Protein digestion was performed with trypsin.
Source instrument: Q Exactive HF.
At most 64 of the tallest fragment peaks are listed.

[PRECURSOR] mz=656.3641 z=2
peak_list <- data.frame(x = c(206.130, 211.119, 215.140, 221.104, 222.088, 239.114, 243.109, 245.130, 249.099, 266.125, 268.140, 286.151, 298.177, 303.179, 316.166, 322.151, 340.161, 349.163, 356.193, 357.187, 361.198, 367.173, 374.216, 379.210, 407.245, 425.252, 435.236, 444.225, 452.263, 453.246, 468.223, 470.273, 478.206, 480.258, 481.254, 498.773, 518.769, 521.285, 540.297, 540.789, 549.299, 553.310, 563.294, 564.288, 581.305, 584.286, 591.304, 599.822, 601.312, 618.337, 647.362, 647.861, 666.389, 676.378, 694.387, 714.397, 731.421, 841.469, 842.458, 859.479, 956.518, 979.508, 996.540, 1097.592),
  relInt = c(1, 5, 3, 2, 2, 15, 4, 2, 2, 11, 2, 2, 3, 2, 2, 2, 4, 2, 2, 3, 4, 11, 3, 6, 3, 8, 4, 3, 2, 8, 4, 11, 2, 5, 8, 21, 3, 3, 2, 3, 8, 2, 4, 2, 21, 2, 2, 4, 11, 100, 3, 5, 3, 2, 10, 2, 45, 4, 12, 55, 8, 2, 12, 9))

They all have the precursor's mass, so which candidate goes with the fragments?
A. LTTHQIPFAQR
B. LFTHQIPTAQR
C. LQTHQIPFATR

Which one? A, LTTHQIPFAQR.

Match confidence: 99%
Annotation:
ion	m/z
int. TH-CO	211.119
b2	215.140
int. TH-H2O	221.104
int. TH	239.114
int. PF	245.130
int. HQ	266.125
y2-NH3	286.151
b3-H2O	298.177
y2	303.179
int. PFA	316.166
int. TTH-H2O	322.151
int. TTH	340.161
int. THQ-H2O	349.163
y3-NH3	357.187
int. THQ	367.173
y3	374.216
int. HQI	379.210
a4	425.252
b4-H2O	435.236
int. PFAQ	444.225
b4	453.246
int. TTHQ	468.223
int. THQI	480.258
y8 2+	498.773
y4	521.285
y9-H2O 2+	540.297
y9-NH3 2+	540.789
y9 2+	549.299
a5	553.310
b5-H2O	563.294
b5	581.305
y10-NH3 2+	591.304
y10 2+	599.822
y5-NH3	601.312
y5	618.337
precursor-H2O 2+	647.362
b6-H2O	676.378
b6	694.387
y6-NH3	714.397
y6	731.421
y7-NH3	842.458
y7	859.479
y8-NH3	979.508
y8	996.540
y9	1097.592